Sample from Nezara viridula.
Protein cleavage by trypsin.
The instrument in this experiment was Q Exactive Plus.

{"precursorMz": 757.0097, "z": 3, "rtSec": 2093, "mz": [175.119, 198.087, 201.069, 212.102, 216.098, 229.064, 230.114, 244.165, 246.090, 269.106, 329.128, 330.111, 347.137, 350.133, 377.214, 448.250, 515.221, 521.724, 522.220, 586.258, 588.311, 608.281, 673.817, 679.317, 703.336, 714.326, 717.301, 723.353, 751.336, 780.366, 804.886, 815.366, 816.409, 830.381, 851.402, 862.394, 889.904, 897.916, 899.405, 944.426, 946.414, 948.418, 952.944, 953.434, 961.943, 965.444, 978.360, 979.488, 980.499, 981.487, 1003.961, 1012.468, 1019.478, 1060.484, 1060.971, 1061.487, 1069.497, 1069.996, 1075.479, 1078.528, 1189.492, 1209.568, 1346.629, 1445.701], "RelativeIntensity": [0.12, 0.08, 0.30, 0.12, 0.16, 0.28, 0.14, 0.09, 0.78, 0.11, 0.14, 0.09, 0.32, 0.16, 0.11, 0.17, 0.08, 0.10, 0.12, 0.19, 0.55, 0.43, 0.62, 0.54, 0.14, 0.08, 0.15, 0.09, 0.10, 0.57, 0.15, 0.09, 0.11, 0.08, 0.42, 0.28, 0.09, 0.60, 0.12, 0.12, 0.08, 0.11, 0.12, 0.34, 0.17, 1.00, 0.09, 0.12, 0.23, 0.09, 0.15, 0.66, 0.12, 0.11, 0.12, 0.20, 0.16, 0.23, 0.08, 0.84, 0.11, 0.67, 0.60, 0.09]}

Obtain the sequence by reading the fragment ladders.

The precursor appears at m/z 757.0097 with charge 3+; its neutral mass is 2268.007 Da.

Stepping through the y ions from the C-terminus, beginning from water plus a proton (19.018):
y1 175.119: +156.101 = R
y3 377.214: +202.095 = a mass that would fit A + M, or T + T
y4 448.250: +71.036 = A
y5 608.281: +160.031 = C(+57.02)
y6 679.317: +71.036 = A
y7 780.366: +101.049 = T
y8 851.402: +71.036 = A
y9 965.444: +114.042 = N
y10 1078.528: +113.084 = L/I
y11 1209.568: +131.040 = M
y12 1346.629: +137.061 = H
y13 1445.701: +99.072 = V
Mass difference, last y ion to MH+: 823.31 = a gap (residues unknown)

b series, reading in from the N-terminus, initial value a proton (1.007):
b2 246.090: +245.083 = a mass that would fit M + N
b3 347.137: +101.047 = T

From b 347.137, y 1445.701 and the neutral mass: 477.18 = a gap (residues unknown)

Reading, N- to C-terminus: <245.083>T<477.18>VHMLNATAC[Carbamidomethyl]A<202.095>R (unresolved stretches are given as masses). L = Leu or Ile.

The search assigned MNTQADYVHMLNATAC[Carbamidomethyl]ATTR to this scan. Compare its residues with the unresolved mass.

245.083 Da is MN, whose residues add up to 245.083.
477.18 Da is QADY, whose residues add up to 477.186.
202.095 Da is TT, whose residues add up to 202.095.
Whole peptide: calculated 2268.009 Da, measured 2268.007.

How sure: 99%
Assignments: 175.119 [y1 +R]; 377.214 [y3 +TT]; 448.250 [y4 +A]; 608.281 [y5 +C[Carbamidomethyl]]; 679.317 [y6 +A]; 780.366 [y7 +T]; 851.402 [y8 +A]; 965.444 [y9 +N]; 1078.528 [y10 +L]; 1209.568 [y11 +M]; 1346.629 [y12 +H]; 673.817 [y12²⁺]; 1445.701 [y13 +V]; 723.353 [y13²⁺]; 804.886 [y14²⁺ +Y]; 862.394 [y15²⁺ +D]; 897.916 [y16²⁺ +A]; 961.943 [y17²⁺ +Q]; 1012.468 [y18²⁺ +T]; 1069.497 [y19²⁺ +N]; 246.090 [b2 +MN]; 347.137 [b3 +T]; 948.418 [y9-NH3]; 952.944 [y17-H2O²⁺]; 953.434 [y17-NH3²⁺]; 1003.961 [y18-NH3²⁺]; 1060.484 [y19-H2O²⁺]; 1060.971 [y19-NH3²⁺]; 229.064 [b2-NH3]; 329.128 [b3-H2O]; 330.111 [b3-NH3]; 521.724 [b9-H2O²⁺]; 522.220 [b9-NH3²⁺]; 751.336 [precursor-NH3³⁺]; 198.087 [int(NT-H2O)]; 212.102 [int(TQ-H2O)]; 216.098 [int(NT)]; 230.114 [int(TQ)]; 269.106 [int(HM)]; 350.133 [int(ADY)]; 515.221 [int(DYVH)]; 1069.996 [y19²⁺ M+1]